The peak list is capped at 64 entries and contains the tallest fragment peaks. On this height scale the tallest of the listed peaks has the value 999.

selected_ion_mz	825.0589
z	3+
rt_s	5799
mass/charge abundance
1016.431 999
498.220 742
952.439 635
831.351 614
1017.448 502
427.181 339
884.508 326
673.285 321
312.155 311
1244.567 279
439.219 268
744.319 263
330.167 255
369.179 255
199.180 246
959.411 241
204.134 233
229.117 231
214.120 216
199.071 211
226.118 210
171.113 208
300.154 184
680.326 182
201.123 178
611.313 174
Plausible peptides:
- ESLDAIGIDTTLDIGQSASM(ox)YEK 90%
Formula: C104H169N25O42S
Error: -1.2 ppm
Observed mass: 2472.155 Da
Order taken from the database: E1-L3, D4-I14, S19-M20, Y21-K23
Peak identities:
1016.431,y9
498.220,b5-H2O
952.439,y9-CH4SO
831.351,y7
427.181,b4-H2O
673.285,y5
312.155,b3-H2O
439.219,y3
744.319,y6
330.167,b3
959.411,y8
229.117,LD internal
199.071,b2-H2O
171.113,IG internal
300.154,LDA internal
680.326,y6-CH4SO
201.123,SL internal

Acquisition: Material from Microbacterium sp. was analysed. Sample conditions: strain: HG3. For digestion, trypsin was used. Acquisition was done on Q Exactive HF.